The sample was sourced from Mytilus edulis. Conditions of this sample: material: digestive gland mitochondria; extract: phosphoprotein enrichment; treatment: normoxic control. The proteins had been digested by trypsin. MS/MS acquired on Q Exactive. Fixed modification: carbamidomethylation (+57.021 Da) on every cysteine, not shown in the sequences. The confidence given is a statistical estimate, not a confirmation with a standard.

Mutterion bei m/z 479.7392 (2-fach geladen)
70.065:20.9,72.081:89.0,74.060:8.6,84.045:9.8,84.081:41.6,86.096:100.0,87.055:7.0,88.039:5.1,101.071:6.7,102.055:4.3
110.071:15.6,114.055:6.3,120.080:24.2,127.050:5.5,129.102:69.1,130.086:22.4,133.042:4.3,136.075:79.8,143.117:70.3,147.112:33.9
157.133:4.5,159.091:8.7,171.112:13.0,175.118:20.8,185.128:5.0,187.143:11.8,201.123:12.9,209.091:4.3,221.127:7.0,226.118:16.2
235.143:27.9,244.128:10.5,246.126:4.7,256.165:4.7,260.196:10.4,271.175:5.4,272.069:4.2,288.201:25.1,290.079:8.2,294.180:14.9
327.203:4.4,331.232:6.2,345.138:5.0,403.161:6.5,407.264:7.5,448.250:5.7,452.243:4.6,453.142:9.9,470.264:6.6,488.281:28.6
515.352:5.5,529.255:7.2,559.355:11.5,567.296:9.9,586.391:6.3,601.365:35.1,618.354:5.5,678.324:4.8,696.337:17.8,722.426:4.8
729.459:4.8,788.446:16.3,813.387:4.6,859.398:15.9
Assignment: VYECLFK
Confidence: almost certain, 99%
Next best: none
Elemental formula: C45H67N9O12S
Precursor mass error: +0.9 ppm
Share of listed intensity explained: 56%
Backbone bonds with an ion: 6 of 6
Protein: GLG1 (MEDL_68491, A0A8S3VGQ8)
Location: 442-448
Organism: Mytilus edulis
Precursor neutral mass: 957.464 Da
Peak annotations: 72.08 (immonium V), 84.05 (immonium E-H2O), 84.08 (immonium K-NH3), 86.10 (immonium L/I), 102.06 (immonium E), 120.08 (immonium F), 129.10 (y(1)-H2O), 130.09 (y(1)-NH3), 133.04 (immonium C(cam)), 136.08 (immonium Y), 147.11 (y(1)), 235.14 (a(2)), 272.07 (internal-EC-H2O), 290.08 (internal-EC), 294.18 (y(2)), 403.16 (internal-ECL), 407.26 (y(3)), 453.14 (internal-YEC), 567.30 (y(4)), 678.32 (y(5)-H2O), 696.34 (y(5)), 859.40 (y(6))